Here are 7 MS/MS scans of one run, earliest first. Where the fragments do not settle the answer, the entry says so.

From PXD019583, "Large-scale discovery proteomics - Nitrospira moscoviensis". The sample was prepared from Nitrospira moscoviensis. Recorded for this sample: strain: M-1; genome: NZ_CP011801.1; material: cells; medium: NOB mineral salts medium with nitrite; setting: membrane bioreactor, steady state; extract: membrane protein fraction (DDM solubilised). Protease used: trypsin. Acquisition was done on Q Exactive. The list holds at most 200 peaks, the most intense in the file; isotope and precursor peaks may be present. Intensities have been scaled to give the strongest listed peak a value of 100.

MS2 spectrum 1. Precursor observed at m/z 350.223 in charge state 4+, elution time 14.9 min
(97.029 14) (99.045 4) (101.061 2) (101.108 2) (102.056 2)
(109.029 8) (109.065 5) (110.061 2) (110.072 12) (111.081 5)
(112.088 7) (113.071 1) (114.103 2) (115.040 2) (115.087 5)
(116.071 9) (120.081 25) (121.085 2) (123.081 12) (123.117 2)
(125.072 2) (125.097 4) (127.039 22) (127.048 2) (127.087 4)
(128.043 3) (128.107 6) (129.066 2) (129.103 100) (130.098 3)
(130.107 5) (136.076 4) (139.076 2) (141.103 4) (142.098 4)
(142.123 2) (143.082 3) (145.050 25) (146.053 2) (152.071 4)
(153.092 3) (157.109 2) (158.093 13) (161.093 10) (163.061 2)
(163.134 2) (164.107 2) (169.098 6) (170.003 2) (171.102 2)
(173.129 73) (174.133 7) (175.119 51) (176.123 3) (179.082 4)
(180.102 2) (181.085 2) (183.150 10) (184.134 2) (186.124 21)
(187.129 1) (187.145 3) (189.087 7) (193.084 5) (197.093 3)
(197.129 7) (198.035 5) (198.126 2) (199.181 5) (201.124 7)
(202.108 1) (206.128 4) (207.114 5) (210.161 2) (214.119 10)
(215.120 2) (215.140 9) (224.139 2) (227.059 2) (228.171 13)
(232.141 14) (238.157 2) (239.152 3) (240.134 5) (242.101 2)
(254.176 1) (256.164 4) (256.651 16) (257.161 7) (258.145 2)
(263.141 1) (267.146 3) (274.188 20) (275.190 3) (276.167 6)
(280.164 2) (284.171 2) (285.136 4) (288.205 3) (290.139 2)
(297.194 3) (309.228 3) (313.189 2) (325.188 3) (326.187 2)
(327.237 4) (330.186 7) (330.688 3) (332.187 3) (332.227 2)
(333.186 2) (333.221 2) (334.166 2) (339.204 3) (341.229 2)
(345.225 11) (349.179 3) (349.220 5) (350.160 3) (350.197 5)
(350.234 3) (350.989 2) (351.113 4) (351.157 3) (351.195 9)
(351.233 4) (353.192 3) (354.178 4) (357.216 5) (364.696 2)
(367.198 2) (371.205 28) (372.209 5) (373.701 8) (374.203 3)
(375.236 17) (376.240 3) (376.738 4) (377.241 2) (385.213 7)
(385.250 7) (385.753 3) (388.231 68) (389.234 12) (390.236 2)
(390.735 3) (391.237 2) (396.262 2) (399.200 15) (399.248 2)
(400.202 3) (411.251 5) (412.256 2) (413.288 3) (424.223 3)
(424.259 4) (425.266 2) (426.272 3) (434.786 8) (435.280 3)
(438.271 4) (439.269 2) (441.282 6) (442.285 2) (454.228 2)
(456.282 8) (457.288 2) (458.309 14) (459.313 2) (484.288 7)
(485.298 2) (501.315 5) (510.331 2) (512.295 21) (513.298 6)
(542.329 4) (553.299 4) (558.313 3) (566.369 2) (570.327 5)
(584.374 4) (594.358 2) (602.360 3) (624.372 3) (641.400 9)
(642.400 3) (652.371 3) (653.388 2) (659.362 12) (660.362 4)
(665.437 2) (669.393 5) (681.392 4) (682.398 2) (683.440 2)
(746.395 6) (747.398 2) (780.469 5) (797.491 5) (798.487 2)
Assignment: VKVEKVNVLNVR picked at isotope +1 - 98%
PTMs: none
Intensity explained: 27%
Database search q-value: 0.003
Peaks accounted for:
175.119	y1
274.188	y2
388.231	y3
501.315	y4
228.171	b2
327.237	b3
456.282	b4
584.374	b5
683.440	b6
797.491	b7
399.248	b7^2
375.236	b10^3
157.109	y1-H2O
158.093	y1-NH3
257.161	y2-NH3
371.205	y3-NH3
484.288	y4-NH3
210.161	b2-H2O
309.228	b3-H2O
438.271	b4-H2O
566.369	b5-H2O
665.437	b6-H2O
333.221	b6-H2O^2
780.469	b7-NH3
390.735	b7-NH3^2
313.189	int VNV
339.204	int KVE-H2O
357.216	int KVE
426.272	int VNVL
441.282	int KVNV
101.108	imm K
102.056	imm E
112.088	imm R-NH3
176.123	y1 iso1
275.190	y2 iso1
372.209	y3-NH3 iso1
389.234	y3 iso1
390.236	y3 iso2
391.237	b7-NH3^2 iso1
442.285	int KVNV iso1
457.288	b4 iso1

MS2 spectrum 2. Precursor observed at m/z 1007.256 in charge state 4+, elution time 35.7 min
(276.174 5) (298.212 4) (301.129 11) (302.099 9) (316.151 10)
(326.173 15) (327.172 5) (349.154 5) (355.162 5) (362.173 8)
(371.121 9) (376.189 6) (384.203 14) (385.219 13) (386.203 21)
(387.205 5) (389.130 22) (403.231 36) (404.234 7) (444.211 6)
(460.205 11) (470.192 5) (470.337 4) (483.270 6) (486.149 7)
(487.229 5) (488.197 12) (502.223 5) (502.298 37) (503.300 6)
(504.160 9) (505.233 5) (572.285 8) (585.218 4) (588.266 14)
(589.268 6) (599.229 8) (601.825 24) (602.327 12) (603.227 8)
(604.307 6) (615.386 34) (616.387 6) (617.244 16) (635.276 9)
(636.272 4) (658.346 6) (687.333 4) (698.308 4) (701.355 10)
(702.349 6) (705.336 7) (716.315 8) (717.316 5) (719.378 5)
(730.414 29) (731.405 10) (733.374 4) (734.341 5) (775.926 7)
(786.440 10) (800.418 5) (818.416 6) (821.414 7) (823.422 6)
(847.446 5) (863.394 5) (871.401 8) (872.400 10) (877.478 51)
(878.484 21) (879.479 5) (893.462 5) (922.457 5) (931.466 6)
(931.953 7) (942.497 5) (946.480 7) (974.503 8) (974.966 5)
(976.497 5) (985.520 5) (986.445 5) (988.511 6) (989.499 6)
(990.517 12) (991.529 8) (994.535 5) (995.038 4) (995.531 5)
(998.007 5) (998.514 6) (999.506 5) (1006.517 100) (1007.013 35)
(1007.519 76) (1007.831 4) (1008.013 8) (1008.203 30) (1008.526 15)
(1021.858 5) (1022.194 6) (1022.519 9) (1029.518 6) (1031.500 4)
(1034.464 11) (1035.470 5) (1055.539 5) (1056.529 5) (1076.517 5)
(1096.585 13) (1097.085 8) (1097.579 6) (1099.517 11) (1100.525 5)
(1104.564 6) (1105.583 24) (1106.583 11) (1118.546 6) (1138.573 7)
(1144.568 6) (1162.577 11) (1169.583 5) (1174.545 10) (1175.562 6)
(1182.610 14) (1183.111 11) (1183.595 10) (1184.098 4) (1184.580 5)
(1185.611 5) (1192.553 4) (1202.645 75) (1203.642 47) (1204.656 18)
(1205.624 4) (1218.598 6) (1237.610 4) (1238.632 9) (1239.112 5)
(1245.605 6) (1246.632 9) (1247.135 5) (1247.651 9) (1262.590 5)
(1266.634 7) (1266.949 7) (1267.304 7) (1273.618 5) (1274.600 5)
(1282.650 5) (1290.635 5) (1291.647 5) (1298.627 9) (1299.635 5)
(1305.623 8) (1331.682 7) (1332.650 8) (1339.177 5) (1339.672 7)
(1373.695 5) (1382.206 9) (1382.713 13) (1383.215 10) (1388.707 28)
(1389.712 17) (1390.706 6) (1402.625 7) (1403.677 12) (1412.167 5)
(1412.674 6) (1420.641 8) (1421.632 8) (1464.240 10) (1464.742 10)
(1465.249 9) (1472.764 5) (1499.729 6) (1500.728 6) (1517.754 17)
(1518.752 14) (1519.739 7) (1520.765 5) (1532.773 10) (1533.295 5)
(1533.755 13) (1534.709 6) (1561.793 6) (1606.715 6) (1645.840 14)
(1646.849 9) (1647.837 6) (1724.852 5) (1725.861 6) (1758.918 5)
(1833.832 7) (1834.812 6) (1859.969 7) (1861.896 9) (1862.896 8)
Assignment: LDSGEDVFVHYSALQGDGFKTLKEGEPVEFDIVQGAK picked at isotope +1 - 95%
PTMs: none
Intensity explained: 52%
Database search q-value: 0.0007
Peaks accounted for:
403.231	y4
502.298	y5
615.386	y6
730.414	y7
877.478	y8
1105.583	y10
1202.645	y11
601.825	y11^2
1331.682	y12
1388.707	y13
1517.754	y14
1645.840	y15
823.422	y15^2
1758.918	y16
1859.969	y17
994.535	y18^2
1096.585	y20^2
731.405	y20^3
1182.610	y22^2
1246.632	y23^2
1382.206	y26^2
1021.858	y28^3
316.151	b3
502.223	b5
617.244	b6
716.315	b7
863.394	b8
1099.517	b10
1262.590	b11
1420.641	b13
1833.832	b17
1412.167	b26^2
385.219	y4-H2O
386.203	y4-NH3
988.511	y9-H2O
989.499	y9-NH3
1185.611	y11-NH3
1499.729	y14-H2O
1500.728	y14-NH3
985.520	y18-H2O^2
1237.610	y23-H2O^2
1373.695	y26-NH3^2
355.162	b4-H2O
599.229	b6-H2O
698.308	b7-H2O
1402.625	b13-H2O
1245.605	b23-H2O^2
1403.677	b26-NH3^2
301.129	int HY
302.099	int GED
326.173	int EPV
362.173	int DVF
376.189	int VEF
384.203	int FVH
389.130	int DSGE
444.211	int KEGE
483.270	int VFVH
487.229	int VHYS
505.233	int EFDI
588.266	int PVEFD
701.355	int PVEFDI
387.205	y4-NH3 iso1
404.234	y4 iso1
503.300	y5 iso1
589.268	int PVEFD iso1
602.327	y11^2 iso1
616.387	y6 iso1
717.316	b7 iso1
878.484	y8 iso1
995.038	y18^2 iso1
995.531	y18^2 iso2
1022.194	y28^3 iso1
1097.085	y20^2 iso1
1097.579	y20^2 iso2
1100.525	b10 iso1
1106.583	y10 iso1
1183.111	y22^2 iso1
1203.642	y11 iso1
1204.656	y11 iso2
1247.135	y23^2 iso1
1382.713	y26^2 iso1
1383.215	y26^2 iso2
1389.712	y13 iso1
1390.706	y13 iso2
1412.674	b26^2 iso1
1518.752	y14 iso1
1646.849	y15 iso1

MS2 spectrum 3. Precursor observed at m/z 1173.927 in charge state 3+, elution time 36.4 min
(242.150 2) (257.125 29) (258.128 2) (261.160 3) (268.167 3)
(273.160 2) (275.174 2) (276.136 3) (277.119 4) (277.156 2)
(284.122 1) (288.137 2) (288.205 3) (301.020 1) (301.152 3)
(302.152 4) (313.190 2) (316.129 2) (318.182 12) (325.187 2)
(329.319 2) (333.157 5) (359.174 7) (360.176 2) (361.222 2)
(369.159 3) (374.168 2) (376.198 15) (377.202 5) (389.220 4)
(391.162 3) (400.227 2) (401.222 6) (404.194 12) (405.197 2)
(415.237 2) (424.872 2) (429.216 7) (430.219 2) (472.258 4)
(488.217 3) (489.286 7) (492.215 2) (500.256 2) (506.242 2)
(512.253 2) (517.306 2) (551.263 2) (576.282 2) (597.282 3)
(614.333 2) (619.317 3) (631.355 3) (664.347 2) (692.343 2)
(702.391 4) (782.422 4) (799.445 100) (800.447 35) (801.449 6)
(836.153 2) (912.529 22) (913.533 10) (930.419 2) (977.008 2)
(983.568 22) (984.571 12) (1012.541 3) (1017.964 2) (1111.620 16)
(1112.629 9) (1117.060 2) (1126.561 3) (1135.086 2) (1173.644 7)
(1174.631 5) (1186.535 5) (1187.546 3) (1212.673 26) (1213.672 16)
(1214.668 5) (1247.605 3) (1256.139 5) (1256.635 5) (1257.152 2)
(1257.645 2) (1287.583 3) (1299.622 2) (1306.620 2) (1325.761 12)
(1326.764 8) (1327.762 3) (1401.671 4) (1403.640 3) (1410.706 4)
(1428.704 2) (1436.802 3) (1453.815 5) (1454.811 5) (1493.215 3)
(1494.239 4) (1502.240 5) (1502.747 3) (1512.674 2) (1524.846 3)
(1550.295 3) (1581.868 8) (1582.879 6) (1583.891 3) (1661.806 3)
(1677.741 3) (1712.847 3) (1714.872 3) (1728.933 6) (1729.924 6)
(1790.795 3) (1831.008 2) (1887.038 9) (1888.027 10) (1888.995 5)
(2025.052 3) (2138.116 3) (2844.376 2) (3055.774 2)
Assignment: AQGFIFEN(+0.98)TPEFNHGTFGAQITQALPANTQLR - 75% / AQGFIFENTPEFNHGTFGAQITQALPANTQLR picked at isotope +1 - 15%
Peaks accounted for under the best match:
288.205	y2
517.306	y4
631.355	y5
702.391	y6
799.445	y7
400.227	y7^2
912.529	y8
983.568	y9
1111.620	y10
1212.673	y11
1325.761	y12
1453.815	y13
1524.846	y14
1581.868	y15
1728.933	y16
1012.541	y19^2
2138.116	y20
1256.139	y23^2
1428.704	y26^2
257.125	b3
404.194	b4
664.347	b6
614.333	y5-NH3
782.422	y7-NH3
1436.802	y13-NH3
500.256	b5-NH3
1493.215	b28-H2O^2
376.198	a4
242.150	int QI
261.160	int FI
276.136	int FGA
277.119	int FE
301.152	int TQA
313.190	int AQI
318.182	int GFI
333.157	int QGF
391.162	int EFN
488.217	int PEFN
258.128	b3 iso1
377.202	a4 iso1
405.197	b4 iso1
800.447	y7 iso1
801.449	y7 iso2
913.533	y8 iso1
984.571	y9 iso1
1112.629	y10 iso1
1213.672	y11 iso1
1214.668	y11 iso2
1256.635	y23^2 iso1
1326.764	y12 iso1
1327.762	y12 iso2
1454.811	y13 iso1
1582.879	y15 iso1
1583.891	y15 iso2
1729.924	y16 iso1

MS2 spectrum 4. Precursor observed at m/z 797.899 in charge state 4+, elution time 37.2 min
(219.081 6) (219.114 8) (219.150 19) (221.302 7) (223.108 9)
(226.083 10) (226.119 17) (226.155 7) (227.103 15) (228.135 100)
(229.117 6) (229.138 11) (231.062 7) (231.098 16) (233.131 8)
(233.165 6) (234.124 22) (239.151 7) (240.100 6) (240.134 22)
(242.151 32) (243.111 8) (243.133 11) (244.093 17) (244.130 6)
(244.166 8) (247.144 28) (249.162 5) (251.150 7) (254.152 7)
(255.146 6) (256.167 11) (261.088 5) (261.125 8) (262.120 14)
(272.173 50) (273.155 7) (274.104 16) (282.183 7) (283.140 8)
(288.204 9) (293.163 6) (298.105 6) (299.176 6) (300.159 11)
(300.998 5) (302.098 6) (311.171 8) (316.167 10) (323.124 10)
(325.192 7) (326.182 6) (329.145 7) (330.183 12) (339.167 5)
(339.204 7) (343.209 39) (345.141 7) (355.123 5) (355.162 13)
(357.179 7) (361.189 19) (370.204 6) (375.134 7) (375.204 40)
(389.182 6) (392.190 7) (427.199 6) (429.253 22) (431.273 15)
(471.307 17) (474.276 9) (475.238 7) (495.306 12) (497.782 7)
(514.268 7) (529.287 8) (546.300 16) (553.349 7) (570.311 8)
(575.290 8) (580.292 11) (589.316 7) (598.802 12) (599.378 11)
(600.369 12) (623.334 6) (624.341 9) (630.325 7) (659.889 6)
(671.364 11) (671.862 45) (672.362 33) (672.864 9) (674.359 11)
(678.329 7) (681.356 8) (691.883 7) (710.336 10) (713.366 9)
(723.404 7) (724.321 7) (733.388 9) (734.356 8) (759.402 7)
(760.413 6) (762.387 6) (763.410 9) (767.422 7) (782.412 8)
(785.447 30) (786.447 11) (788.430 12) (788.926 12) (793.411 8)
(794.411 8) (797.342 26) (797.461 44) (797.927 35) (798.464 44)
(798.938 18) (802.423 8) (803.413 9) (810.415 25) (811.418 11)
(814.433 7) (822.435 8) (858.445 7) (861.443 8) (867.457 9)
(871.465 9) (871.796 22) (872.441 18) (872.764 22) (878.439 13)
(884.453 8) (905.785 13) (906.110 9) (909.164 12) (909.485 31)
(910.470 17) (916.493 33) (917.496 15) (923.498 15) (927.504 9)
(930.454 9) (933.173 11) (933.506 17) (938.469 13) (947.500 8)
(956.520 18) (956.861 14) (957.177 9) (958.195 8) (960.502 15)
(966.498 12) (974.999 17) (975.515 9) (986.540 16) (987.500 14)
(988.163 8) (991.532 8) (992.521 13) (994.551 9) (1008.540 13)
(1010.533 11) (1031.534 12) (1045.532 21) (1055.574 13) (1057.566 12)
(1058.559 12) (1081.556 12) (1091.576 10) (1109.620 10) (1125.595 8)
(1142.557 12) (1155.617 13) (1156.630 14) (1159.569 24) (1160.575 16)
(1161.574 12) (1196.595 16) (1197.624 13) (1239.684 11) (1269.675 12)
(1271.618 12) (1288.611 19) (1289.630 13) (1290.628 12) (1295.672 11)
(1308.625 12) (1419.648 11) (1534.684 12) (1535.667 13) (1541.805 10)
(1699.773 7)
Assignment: INFVVPARAVEGEISADMENEMWQKAPR picked at isotope +1 - 90%
PTMs: none
Intensity explained: 26%
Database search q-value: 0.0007
Peaks accounted for:
272.173	y2
343.209	y3
471.307	y4
599.378	y5
785.447	y6
916.493	y7
1045.532	y8
1159.569	y9
580.292	y9^2
1288.611	y10
1419.648	y11
710.336	y11^2
1534.684	y12
938.469	y25^3
987.500	y26^3
228.135	b2
375.204	b3
474.276	b4
691.883	b13^2
255.146	y2-NH3
326.182	y3-NH3
514.268	y8-H2O^2
1142.557	y9-NH3
793.411	parent-NH3^4
274.104	int SAD
300.159	int AVE
357.179	int AVEG
361.189	int NFV
375.134	int MEN
495.306	int PARAV
229.138	b2 iso1
786.447	y6 iso1
917.496	y7 iso1
1160.575	y9 iso1
1161.574	y9 iso2

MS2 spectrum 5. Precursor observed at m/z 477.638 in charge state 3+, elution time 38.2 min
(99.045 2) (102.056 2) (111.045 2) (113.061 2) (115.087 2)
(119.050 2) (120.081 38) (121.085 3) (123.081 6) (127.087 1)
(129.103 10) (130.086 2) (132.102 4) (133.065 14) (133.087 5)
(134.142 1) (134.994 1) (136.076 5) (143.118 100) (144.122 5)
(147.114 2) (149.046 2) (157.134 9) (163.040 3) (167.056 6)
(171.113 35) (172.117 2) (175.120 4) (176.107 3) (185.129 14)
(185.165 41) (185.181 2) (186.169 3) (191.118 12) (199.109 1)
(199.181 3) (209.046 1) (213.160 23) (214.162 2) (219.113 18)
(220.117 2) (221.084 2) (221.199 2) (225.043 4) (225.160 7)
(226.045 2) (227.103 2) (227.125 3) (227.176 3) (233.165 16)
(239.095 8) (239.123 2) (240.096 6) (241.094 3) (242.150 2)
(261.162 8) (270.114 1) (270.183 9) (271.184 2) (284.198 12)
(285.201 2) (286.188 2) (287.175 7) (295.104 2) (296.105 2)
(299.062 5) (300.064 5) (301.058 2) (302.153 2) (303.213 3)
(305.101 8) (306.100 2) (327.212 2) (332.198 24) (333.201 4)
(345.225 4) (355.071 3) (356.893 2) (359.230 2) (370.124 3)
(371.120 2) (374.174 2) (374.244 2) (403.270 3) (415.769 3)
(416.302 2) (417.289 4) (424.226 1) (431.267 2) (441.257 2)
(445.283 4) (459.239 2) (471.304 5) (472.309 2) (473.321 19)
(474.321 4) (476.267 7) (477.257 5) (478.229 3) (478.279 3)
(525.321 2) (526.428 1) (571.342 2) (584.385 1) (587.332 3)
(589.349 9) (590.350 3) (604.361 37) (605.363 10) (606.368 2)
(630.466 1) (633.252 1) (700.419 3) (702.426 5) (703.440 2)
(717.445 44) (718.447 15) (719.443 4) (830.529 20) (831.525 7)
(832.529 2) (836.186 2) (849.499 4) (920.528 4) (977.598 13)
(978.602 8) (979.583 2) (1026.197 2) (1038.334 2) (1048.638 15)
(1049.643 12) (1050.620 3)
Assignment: GLVIAFIIMGLRK - 99%
PTMs: none
Intensity explained: 71%
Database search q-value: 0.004
Peaks accounted for:
147.114	y1
303.213	y2
416.302	y3
473.321	y4
604.361	y5
717.445	y6
359.230	y6^2
830.529	y7
415.769	y7^2
977.598	y8
1048.638	y9
171.113	b2
270.183	b3
129.103	y1-H2O
130.086	y1-NH3
286.188	y2-NH3
587.332	y5-NH3
700.419	y6-NH3
143.118	a2
157.134	int IA-CO
185.129	int IA
185.165	int LV-CO
191.118	int AF-CO
199.181	int II-CO
213.160	int LV
219.113	int AF
227.176	int II
233.165	int FI-CO
261.162	int FI
284.198	int VIA
302.153	int IMG
327.212	int GLR
332.198	int IAF
374.244	int FII
431.267	int VIAF
445.283	int IAFI
120.081	imm F
121.085	imm F iso1
144.122	a2 iso1
172.117	b2 iso1
186.169	int LV-CO iso1
214.162	int LV iso1
220.117	int AF iso1
271.184	b3 iso1
285.201	int VIA iso1
333.201	int IAF iso1
474.321	y4 iso1
605.363	y5 iso1
606.368	y5 iso2
718.447	y6 iso1
978.602	y8 iso1
1049.643	y9 iso1

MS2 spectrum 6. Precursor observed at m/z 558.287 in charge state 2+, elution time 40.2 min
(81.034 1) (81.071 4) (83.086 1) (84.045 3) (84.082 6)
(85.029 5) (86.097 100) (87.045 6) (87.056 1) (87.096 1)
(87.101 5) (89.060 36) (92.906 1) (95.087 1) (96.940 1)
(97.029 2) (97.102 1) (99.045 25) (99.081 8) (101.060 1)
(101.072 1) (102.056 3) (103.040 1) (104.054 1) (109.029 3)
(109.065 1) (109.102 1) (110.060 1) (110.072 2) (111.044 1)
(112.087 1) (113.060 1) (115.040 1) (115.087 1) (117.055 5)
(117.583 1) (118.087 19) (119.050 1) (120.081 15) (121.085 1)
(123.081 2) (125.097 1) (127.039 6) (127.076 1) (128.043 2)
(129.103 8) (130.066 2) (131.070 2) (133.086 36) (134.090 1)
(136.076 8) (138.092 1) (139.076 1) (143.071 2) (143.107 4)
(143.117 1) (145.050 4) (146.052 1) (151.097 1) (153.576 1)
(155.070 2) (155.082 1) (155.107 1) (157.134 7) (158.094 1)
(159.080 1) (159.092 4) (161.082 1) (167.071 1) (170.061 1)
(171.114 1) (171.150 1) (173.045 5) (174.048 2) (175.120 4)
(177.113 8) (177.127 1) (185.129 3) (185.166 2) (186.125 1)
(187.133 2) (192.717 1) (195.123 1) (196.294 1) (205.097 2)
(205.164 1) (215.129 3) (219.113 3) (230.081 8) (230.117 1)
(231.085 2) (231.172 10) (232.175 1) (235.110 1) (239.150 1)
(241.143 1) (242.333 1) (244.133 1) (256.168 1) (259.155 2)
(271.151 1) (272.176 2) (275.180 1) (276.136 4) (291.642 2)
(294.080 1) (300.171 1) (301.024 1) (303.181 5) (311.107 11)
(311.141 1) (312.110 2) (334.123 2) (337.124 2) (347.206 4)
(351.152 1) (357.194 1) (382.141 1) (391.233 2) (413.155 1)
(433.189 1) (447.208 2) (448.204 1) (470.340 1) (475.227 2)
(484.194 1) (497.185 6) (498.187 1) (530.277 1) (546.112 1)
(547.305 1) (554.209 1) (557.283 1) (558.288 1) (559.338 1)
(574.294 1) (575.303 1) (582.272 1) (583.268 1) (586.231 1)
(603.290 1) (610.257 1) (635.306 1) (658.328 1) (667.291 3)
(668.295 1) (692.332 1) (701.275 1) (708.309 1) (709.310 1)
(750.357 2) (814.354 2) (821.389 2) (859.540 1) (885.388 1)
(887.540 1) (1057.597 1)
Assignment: YM(+15.99)WIGFALV - 70%
Peaks accounted for:
118.087	y1
231.172	y2
311.107	b2
497.185	b3
667.291	b5
814.354	b6
885.388	b7
433.189	b3-CH4SO
603.290	b5-CH4SO
558.288	parent^2
276.136	int GFA
357.194	int WIG
447.208	int M(+15.99)WI
86.097	imm L/I
104.054	imm M
120.081	imm F
136.076	imm Y
159.092	imm W
121.085	imm F iso1
232.175	y2 iso1
312.110	b2 iso1
498.187	b3 iso1
668.295	b5 iso1

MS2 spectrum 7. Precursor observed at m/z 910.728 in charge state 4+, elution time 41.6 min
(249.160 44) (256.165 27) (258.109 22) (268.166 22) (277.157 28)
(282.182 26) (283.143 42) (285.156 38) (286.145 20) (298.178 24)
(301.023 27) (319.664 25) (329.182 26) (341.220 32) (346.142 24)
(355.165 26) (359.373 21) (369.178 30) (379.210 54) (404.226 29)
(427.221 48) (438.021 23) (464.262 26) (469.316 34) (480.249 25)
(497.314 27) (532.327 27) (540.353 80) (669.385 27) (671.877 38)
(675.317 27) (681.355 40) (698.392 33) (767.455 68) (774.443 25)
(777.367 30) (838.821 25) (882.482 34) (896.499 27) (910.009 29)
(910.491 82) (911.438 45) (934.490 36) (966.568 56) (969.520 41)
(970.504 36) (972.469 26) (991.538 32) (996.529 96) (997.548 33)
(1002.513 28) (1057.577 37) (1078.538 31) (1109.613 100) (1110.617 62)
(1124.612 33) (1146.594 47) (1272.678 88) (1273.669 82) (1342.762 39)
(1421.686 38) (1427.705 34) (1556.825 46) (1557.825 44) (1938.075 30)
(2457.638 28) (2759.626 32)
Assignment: AKALGVPISEIFDTMQAYFGNLYINDFLKFGR picked at isotope +1 - 85%
PTMs: none
Intensity explained: 35%
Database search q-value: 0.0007
Peaks accounted for:
379.210	y3
767.455	y6
882.482	y7
996.529	y8
1109.613	y9
1272.678	y10
1556.825	y13
540.353	b6
966.568	b10
1427.705	b26-H2O^2
285.156	int GNL
298.178	int PIS
341.220	int ALGV
427.221	int PISE
1110.617	y9 iso1
1557.825	y13 iso1